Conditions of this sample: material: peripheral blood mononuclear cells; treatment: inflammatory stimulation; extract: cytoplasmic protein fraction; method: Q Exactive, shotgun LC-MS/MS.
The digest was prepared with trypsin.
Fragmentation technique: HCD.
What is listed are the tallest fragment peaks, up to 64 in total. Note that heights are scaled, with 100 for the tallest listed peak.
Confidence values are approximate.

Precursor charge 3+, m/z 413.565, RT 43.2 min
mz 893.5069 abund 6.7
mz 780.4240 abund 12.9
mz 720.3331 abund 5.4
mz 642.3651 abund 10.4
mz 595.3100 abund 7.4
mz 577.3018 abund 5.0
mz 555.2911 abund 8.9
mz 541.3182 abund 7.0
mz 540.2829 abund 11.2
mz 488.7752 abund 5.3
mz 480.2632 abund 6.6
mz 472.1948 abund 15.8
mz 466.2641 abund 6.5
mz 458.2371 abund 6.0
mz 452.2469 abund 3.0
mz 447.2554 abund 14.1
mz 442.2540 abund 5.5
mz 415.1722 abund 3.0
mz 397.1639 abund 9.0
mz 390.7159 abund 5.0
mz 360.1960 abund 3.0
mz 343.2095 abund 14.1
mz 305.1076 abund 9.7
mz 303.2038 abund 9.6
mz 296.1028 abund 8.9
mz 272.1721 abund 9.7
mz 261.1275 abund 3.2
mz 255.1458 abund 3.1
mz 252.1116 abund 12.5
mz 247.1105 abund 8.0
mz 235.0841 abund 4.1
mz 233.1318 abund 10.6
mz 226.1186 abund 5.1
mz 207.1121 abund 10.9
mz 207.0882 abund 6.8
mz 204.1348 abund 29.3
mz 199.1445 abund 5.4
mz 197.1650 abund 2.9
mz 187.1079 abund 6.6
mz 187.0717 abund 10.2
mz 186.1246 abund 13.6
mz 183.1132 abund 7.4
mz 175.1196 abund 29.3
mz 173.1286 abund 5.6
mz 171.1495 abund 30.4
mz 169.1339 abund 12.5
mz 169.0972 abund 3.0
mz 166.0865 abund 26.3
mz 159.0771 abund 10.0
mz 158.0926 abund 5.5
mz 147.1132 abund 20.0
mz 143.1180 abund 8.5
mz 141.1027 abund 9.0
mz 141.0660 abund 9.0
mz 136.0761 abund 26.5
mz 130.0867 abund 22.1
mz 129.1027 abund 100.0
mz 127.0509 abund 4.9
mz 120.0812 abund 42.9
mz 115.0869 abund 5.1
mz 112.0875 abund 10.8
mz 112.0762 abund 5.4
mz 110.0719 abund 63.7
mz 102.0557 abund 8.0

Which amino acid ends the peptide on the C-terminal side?
K = lysine.

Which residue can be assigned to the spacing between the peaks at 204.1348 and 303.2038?
Gap of 99.0690 observed, consistent with residue mass 99.0684 for valine (V).

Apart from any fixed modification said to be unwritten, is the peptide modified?
Yes, specifically oxidation on M3.

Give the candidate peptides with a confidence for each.
VVM(+15.99)LGKEYVGK [confident]

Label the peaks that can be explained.
102.06: E immonium, 129.10: y1-H2O, 130.09: y1-NH3, 136.08: Y immonium, 147.11: y1, 171.15: a2, 186.12: y2-H2O, 187.11: y2-NH3, 199.14: b2, 204.13: y2, 303.20: y3, 360.20: int(VM(+15.99)L), 390.72: y7^2, 447.26: y8^2, 466.26: y4, 577.30: y5-H2O, 595.31: y5, 780.42: y7, 893.51: y8

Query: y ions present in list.
y1, y2, y3, y4, y5, y7 and y8.